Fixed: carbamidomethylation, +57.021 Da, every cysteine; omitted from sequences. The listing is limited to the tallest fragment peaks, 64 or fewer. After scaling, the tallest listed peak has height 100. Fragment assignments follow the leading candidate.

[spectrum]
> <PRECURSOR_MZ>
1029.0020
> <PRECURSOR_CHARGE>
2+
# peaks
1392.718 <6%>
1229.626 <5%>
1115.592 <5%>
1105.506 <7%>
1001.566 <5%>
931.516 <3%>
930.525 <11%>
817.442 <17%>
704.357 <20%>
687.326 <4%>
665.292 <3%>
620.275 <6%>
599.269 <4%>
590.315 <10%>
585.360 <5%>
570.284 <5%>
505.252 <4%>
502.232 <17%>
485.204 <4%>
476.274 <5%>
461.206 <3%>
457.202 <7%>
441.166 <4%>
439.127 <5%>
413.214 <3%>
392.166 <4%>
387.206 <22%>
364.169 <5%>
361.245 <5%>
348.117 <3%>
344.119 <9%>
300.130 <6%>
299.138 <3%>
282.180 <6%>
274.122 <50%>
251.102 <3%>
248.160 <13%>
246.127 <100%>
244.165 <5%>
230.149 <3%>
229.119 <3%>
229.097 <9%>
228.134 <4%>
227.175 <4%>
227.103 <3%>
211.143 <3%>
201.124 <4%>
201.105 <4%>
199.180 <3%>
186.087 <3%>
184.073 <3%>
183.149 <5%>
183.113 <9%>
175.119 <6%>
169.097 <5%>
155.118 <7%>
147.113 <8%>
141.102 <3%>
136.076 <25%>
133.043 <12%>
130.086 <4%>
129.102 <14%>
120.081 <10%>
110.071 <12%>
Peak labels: 147.113 y1 +K; 248.160 y2 +T; 361.245 y3 +I; 476.274 y4 +D; 590.315 y5 +N; 704.357 y6 +N; 817.442 y7 +L; 930.525 y8 +L; 1001.566 y9 +A; 1392.718 y12 +YNN; 274.122 b2 +CL; 387.206 b3 +L; 502.232 b4 +D; 665.292 b5 +Y; 129.102 y1-H2O; 130.086 y1-NH3; 230.149 y2-H2O; 687.326 y6-NH3; 133.043 a1; 246.127 a2; 186.087 internal-NA; 199.180 internal-LL-CO; 201.124 internal-LD-CO; 227.175 internal-LL; 228.134 internal-LN; 229.119 internal-LD; 300.130 internal-NNA; 344.119 internal-NND; 413.214 internal-NNAL; 457.202 internal-LNND; 136.076 imm Y
Hits:
1) CLLDYYNNALLNNDITK | very high, 99%
PTMs: only the fixed ones
Monoisotopic mass: 2055.9935 Da
Mass error: -2.0 ppm
Bond coverage: 13 of 16
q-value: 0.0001
Protein: HTH La-type RNA-binding domain-containing protein (NCU02720, Q7SGC9)
Organism: Neurospora crassa
Residues whose order the peaks leave open: C1-L2, Y6-N8

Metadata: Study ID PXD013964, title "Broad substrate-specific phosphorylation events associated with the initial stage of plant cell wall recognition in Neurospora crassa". The sample was prepared from Neurospora crassa. Recorded for this sample: strain: FGSC 2489; genotype: wild type; medium: Vogel's salts, pre-grown on 2% sucrose; treatment: glucomannodextrins; dose: 2 mM; time: 2 minute. The protease used was trypsin. The measurements were made on Q Exactive.